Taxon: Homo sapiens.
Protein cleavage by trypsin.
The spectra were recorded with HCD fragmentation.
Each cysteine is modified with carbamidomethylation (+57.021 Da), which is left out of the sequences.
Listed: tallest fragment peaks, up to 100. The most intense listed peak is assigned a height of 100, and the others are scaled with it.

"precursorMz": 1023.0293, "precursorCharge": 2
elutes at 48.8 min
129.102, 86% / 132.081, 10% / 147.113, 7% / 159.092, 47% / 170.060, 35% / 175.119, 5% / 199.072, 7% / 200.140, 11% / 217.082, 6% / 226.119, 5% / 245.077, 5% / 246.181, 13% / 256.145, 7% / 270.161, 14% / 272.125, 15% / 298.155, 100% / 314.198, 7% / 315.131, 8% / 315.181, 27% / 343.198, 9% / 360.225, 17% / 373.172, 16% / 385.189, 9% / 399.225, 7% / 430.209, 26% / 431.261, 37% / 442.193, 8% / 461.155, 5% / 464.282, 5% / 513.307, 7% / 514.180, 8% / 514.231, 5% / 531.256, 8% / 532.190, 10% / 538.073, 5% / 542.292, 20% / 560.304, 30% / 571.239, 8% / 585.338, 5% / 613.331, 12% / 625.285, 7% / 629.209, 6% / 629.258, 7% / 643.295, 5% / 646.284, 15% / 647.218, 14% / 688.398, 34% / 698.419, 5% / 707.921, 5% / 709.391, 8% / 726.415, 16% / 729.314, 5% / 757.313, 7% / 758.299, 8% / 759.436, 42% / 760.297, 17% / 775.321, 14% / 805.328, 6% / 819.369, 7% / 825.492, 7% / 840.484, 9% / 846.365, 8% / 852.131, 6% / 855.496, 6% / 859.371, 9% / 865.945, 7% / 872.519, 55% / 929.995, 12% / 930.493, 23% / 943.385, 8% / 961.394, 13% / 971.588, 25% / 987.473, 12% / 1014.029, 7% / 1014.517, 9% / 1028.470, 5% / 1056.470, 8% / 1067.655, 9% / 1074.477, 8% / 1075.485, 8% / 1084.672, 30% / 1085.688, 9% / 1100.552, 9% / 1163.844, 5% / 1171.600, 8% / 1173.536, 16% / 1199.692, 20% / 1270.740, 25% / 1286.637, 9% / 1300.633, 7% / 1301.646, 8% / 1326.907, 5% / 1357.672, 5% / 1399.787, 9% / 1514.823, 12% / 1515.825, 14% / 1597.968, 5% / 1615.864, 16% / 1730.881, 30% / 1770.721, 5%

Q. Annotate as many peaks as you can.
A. 129.102 y1-H2O, 147.113 y1, 159.092 immonium W, 199.072 int DT-H2O, 200.140 int AK, 217.082 int DT, 245.077 int DE, 246.181 y2, 298.155 b2-NH3, 315.131 int EAN, 315.181 b2, 343.198 y3-NH3, 360.225 y3, 399.225 int ADLV, 430.209 b3, 431.261 y4, 461.155 int DTDE, 514.231 b4-NH3, 531.256 b4, 542.292 y5-H2O, 560.304 y5, 629.258 b5-NH3, 646.284 b5, 688.398 y6, 757.313 b6-H2O, 758.299 b6-NH3, 759.436 y7, 775.321 b6, 846.365 b7, 855.496 y8-NH3, 865.945 y16^2, 872.519 y8, 929.995 y17^2, 930.493 y17^2 M+1, 943.385 b8-H2O, 961.394 b8, 971.588 y9, 1014.029 p-H2O^2, 1014.517 p-NH3^2, 1056.470 b9-H2O, 1067.655 y10-NH3, 1074.477 b9, 1075.485 b9 M+1, 1084.672 y10, 1173.536 b10, 1199.692 y11, 1270.740 y12, 1286.637 b11, 1357.672 b12, 1399.787 y13, 1514.823 y14, 1515.825 y14 M+1, 1615.864 y15, 1730.881 y16

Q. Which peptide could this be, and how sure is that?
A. WKDTDEADLVLAKEANVK [99%]

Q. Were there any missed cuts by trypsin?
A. 2 skipped, after K2 and K13.

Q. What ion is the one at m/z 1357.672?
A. Ion b12 is the peak at m/z 1357.672: the first 12 residues (WKDTDEADLVLA), charge 1+.

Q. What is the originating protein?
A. Chromobox protein homolog 5 (CBX5, P45973), residues 142 to 159.